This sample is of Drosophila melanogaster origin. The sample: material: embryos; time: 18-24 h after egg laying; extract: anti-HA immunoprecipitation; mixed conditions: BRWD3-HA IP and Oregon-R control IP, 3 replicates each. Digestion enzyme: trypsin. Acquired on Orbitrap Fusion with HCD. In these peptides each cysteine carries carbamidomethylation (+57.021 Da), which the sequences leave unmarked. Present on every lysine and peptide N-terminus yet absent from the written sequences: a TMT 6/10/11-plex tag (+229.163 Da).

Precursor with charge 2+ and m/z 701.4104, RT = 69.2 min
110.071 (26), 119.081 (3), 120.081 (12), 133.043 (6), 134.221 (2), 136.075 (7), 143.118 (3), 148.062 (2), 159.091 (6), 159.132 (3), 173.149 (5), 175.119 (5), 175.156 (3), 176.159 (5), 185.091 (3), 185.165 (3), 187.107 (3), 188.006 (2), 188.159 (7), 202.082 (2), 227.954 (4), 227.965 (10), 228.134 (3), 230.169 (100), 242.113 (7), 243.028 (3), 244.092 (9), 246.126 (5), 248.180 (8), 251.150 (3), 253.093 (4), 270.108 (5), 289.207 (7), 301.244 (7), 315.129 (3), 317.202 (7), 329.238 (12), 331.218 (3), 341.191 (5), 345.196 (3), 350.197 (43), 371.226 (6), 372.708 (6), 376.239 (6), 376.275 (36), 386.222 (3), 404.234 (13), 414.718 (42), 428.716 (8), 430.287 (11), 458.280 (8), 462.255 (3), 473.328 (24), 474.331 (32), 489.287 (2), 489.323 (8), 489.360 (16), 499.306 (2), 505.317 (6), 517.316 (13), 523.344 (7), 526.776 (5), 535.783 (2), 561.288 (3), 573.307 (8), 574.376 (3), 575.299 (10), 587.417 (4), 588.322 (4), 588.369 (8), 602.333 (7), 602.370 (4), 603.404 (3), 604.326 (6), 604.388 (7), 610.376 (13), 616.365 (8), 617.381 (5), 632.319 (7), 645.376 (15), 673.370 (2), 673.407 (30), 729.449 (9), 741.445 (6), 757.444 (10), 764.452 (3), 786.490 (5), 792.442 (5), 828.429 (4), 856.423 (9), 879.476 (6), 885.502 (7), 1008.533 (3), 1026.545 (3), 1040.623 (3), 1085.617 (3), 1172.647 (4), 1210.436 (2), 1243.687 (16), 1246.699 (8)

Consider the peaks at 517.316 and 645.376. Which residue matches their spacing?
The residue mass of glutamine (Q) is 128.059, which matches the gap of 128.060.

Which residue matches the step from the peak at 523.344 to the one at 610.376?
Delta = 87.032; match: serine (S) (residue mass 87.032).

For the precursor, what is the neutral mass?
With 1.00728 as the proton mass, (m/z − 1.00728) × 2 = 1400.806 Da.

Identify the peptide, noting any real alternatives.
#1 SSIQFSFK | 99%

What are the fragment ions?
376.275: y1; 523.344: y2; 610.376: y3; 757.444: y4; 885.502: y5; 1085.617: y7; 317.202: b1; 404.234: b2; 517.316: b3; 645.376: b4; 792.442: b5; 879.476: b6; 1026.545: b7; 386.222: b2-H2O; 499.306: b3-H2O; 1008.533: b7-H2O; 289.207: a1; 376.239: a2; 489.323: a3; 617.381: a4; 764.452: a5; 120.081: imm. F; 230.169: cleaved tag

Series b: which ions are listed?
b1, b2, b3, b4, b5, b6 and b7.